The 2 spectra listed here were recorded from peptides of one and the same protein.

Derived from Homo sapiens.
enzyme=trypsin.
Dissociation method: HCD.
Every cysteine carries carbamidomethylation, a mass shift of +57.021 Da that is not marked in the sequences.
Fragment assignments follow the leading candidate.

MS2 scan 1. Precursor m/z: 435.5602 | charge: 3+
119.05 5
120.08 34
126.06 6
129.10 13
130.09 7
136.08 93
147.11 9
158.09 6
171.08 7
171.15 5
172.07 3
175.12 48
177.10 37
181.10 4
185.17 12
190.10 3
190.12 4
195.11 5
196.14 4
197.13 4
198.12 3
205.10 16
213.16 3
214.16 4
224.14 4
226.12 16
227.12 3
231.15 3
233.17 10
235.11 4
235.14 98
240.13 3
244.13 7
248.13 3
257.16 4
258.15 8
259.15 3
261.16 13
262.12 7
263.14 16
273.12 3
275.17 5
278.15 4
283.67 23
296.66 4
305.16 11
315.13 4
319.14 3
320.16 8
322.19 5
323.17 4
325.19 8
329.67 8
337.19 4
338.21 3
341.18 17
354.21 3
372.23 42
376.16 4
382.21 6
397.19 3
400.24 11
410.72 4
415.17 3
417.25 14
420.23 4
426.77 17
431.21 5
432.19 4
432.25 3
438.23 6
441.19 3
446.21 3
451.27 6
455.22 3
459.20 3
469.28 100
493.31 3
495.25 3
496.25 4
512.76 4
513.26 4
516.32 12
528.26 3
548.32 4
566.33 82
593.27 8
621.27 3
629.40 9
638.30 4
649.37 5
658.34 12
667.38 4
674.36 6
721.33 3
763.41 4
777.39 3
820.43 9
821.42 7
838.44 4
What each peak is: 147.11 is y1, 275.17 is y2, 372.23 is y3, 469.28 is y4, 235.14 is y4^2, 566.33 is y5, 283.67 is y5^2, 667.38 is y6, 838.44 is y8, 263.14 is b2, 320.16 is b3, 638.30 is b6, 129.10 is y1-H2O, 130.09 is y1-NH3, 257.16 is y2-H2O, 258.15 is y2-NH3, 354.21 is y3-H2O, 451.27 is y4-H2O, 649.37 is y6-H2O, 325.19 is y6-H2O^2, 763.41 is y7-H2O, 382.21 is y7-H2O^2, 820.43 is y8-H2O, 821.42 is y8-NH3, 410.72 is y8-H2O^2, 512.76 is y10-H2O^2, 513.26 is y10-NH3^2, 621.27 is b6-NH3, 721.33 is b7-H2O, 172.07 is int. GN, 177.10 is int. GF-CO, 195.11 is int. PP, 198.12 is int. PQ-CO, 205.10 is int. GF, 226.12 is int. PQ, 262.12 is int. GFG, 273.12 is int. GNT, 319.14 is int. FGN, 323.17 is int. PPQ, 376.16 is int. GFGN, 420.23 is int. PPPQ, 120.08 is imm. F, 136.08 is imm. Y
Call: YVGFGNTPPPQK
ID confidence: 0.99

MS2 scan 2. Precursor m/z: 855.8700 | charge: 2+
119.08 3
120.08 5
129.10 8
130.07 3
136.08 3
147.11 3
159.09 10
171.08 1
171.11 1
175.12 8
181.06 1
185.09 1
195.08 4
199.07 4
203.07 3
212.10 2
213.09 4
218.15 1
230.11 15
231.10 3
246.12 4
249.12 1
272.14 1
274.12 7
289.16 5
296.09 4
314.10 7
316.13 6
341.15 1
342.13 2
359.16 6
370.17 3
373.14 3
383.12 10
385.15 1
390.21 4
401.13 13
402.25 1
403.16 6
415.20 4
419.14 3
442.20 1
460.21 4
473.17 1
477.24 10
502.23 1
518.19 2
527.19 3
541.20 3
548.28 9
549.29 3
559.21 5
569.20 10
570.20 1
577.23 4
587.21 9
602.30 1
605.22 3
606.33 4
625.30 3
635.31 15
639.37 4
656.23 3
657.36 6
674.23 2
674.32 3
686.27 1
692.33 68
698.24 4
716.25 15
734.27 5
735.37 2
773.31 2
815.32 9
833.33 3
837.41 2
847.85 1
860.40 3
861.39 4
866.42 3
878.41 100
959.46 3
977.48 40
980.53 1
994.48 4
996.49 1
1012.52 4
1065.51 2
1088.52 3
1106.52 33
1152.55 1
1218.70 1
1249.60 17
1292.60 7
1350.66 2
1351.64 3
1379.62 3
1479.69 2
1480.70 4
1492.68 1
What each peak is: 175.12 is y1, 289.16 is y2, 390.21 is y3, 477.24 is y4, 548.28 is y5, 635.31 is y6, 692.33 is y7, 878.41 is y8, 977.48 is y9, 1106.52 is y10, 1292.60 is y11, 419.14 is b4, 605.22 is b5, 734.27 is b6, 833.33 is b7, 272.14 is y2-NH3, 674.32 is y7-H2O, 860.40 is y8-H2O, 861.39 is y8-NH3, 1088.52 is y10-H2O, 199.07 is b2-H2O, 314.10 is b3-H2O, 401.13 is b4-H2O, 587.21 is b5-H2O, 716.25 is b6-H2O, 815.32 is b7-H2O, 577.23 is a5, 203.07 is int. SD, 246.12 is int. SW-CO, 274.12 is int. SW, 316.13 is int. WE, 385.15 is int. SWE-H2O, 403.16 is int. SWE, 415.20 is int. WEV, 502.23 is int. SWEV, 518.19 is int. DSWE, 159.09 is imm. W
Call: (ac)-SSDSWEVWGSASTNR
ID confidence: 0.99

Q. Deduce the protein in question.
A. ADP-ribosylation factor GTPase-activating protein 1 (ARFGAP1, Q8N6T3).

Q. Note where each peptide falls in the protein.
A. YVGFGNTPPPQK (183-194), SSDSWEVWGSASTNR (360-374).

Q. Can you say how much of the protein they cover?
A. Coverage: 27 of 406 residues, 7%.